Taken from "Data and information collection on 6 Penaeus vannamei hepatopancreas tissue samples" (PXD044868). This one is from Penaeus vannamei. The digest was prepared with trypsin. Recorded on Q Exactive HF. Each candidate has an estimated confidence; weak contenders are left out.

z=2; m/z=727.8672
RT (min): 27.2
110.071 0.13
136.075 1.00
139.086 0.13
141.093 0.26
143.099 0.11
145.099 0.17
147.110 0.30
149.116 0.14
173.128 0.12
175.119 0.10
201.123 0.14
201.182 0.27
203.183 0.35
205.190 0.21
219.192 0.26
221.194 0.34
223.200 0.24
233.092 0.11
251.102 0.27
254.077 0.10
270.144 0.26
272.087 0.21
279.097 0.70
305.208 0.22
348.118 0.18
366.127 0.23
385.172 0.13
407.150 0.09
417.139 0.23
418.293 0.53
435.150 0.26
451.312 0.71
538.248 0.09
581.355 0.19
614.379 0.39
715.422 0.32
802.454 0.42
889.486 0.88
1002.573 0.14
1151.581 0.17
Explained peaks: 136.075 = imm. Y, 889.486 = y5, 451.312 = y1, 279.097 = b2, 802.454 = y4, 614.379 = y2, 715.422 = y3, 251.102 = a2, 435.150 = b4-18, 366.127 = b3, 305.208 = cleaved tag, 348.118 = b3-18, 201.123 = int SL, 1002.573 = y6, 173.128 = int SL-28
Candidate peptides:
1) YDSSLSSTYK(+304.21) (confident, 99%)
Formula: C57[13C]7H99N14[15N]O23
Calculated mass: 1453.7243 Da
Precursor mass error: -3.1 ppm
Cleavages seen: 8 of 9
Protein match: Cathepsin D-like protein (C7M84_021052, A0A423SAG9)
Location: 124-133
Organism: Penaeus vannamei
Observed mass: 1453.720 Da